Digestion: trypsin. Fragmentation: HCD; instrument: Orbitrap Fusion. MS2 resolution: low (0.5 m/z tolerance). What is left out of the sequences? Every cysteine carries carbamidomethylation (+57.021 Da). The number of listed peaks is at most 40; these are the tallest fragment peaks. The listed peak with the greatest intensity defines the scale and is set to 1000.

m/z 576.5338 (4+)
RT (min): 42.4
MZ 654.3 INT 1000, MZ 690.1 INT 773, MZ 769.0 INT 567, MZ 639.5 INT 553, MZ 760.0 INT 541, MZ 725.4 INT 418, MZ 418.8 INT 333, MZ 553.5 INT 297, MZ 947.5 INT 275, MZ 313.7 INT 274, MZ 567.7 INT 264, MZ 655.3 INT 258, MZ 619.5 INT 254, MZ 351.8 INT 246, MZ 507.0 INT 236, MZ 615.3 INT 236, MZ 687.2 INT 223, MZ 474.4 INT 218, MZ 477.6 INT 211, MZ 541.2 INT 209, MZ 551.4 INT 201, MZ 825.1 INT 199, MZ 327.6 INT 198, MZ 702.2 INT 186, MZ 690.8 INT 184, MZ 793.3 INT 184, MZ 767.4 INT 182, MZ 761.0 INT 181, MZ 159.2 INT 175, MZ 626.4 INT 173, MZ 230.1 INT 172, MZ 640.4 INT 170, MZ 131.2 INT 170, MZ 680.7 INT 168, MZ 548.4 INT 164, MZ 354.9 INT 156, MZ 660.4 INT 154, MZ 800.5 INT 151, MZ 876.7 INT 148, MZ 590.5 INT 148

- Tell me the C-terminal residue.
  Arginine (R)

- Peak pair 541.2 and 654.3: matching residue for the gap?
  Spacing 113.1 -> leucine or isoleucine (L/I), residue mass 113.1.

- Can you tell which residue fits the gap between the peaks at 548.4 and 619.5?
  The residue mass of alanine (A) is 71.0, which matches the gap of 71.1.

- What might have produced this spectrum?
  M(+15.99)GHAGAIISATGDSAAEKAEIMR
Assignment confidence: confident
Other contenders: none

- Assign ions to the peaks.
  - y4, 548.4
- y5, 619.5
- y8, 947.5
- y8²⁺, 474.4
- y10²⁺, 553.5
- y12²⁺, 639.5
- y13²⁺, 690.1
- y14²⁺, 725.4
- y15²⁺, 769.0
- b6, 541.2
- b7, 654.3
- b7²⁺, 327.6
- b8, 767.4
- y15-H2O²⁺, 760.0
- b7 isotope, 655.3